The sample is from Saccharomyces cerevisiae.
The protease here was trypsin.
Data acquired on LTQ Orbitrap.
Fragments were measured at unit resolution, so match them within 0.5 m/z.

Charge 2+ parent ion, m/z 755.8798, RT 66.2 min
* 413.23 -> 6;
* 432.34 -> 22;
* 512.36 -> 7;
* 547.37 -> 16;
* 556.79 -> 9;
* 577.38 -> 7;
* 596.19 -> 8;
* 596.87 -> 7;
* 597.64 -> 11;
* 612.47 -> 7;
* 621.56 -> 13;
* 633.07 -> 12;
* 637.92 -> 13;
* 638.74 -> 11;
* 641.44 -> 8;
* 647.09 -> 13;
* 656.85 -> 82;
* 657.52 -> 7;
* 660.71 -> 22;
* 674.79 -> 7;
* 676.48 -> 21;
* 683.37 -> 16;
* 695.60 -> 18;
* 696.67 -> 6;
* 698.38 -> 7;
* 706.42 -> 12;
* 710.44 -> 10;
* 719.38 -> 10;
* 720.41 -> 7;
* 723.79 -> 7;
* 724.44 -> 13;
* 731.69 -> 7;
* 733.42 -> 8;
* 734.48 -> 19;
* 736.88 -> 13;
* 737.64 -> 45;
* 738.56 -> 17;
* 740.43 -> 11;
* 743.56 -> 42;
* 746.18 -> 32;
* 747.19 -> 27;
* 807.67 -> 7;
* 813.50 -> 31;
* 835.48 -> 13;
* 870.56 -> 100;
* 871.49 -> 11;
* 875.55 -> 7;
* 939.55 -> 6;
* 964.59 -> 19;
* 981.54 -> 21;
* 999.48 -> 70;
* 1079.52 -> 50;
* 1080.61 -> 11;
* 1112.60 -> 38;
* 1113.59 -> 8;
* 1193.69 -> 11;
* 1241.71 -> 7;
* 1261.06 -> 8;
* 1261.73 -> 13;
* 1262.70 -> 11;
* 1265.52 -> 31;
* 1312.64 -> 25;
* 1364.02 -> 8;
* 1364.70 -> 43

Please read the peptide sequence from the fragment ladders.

Taking the precursor at m/z 755.8798 with its charge of 2+, we get a neutral mass of 1509.745 Da.

y series, C-terminal end first, starting from the mass of water plus a proton (19.018):
y(n) 432.34: +413.32 = residues left unassigned
y(n) 547.37: +115.03 = D
y(n) 676.48: +129.11 = E
y(n) 813.50: +137.02 = H
y(n) 870.56: +57.06 = G
y(n) 999.48: +128.92 = E
y(n) 1112.60: +113.12 = L/I
y(n) 1241.71: +129.11 = E
y(n) 1312.64: +70.93 = A
Mass difference, last y ion to MH+: 198.11 = tentatively P + T, or V + V, order unknown

b ladder (N-terminus first), start = proton (1.007):
b(n) 512.36: +511.35 = residues left unassigned
b(n) 641.44: +129.08 = E
b(n) 698.38: +56.94 = G
b(n) 835.48: +137.10 = H
b(n) 964.59: +129.11 = E
b(n) 1079.52: +114.93 = D
b(n) 1265.52: +186.00 = W
b(n) 1364.70: +99.18 = V
Mass difference, last b ion to MH+ minus H2O: 128.04 = K/Q

Partial sequence: <gap 198.11>AELEGHEDWV(K/Q). Leu and Ile weigh the same, so both are written L.

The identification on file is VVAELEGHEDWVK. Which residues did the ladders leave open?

Gap 198.11 -> VV (198.137)
Calculated mass 1509.746 Da; observed 1509.745 Da.

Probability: 99%
Assignments: 432.34 -> y3 +WVK | 547.37 -> y4 +D | 676.48 -> y5 +E | 813.50 -> y6 +H | 870.56 -> y7 +G | 999.48 -> y8 +E | 1112.60 -> y9 +L | 556.79 -> y9 2+ | 1241.71 -> y10 +E | 621.56 -> y10 2+ | 1312.64 -> y11 +A | 656.85 -> y11 2+ | 706.42 -> y12 2+ +V | 512.36 -> b5 | 641.44 -> b6 +E | 698.38 -> b7 +G | 835.48 -> b8 +H | 964.59 -> b9 +E | 1079.52 -> b10 +D | 1265.52 -> b11 +W | 1364.70 -> b12 +V | 981.54 -> y8-H2O | 612.47 -> y10-H2O 2+ | 871.49 -> y7 iso1 | 1080.61 -> b10 iso1 | 1113.59 -> y9 iso1